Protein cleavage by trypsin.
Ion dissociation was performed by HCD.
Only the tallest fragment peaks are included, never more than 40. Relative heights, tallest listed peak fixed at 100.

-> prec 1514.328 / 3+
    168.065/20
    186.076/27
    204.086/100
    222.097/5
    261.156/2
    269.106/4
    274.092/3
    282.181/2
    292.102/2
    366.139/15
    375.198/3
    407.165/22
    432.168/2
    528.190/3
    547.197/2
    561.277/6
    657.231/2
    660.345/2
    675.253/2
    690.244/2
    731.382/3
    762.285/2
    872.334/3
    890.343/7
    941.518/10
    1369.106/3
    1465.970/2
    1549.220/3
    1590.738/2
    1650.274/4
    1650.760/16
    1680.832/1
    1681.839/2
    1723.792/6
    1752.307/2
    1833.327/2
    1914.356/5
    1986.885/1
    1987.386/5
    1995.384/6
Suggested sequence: no peptide assigned
Precursor neutral mass: 4539.962 Da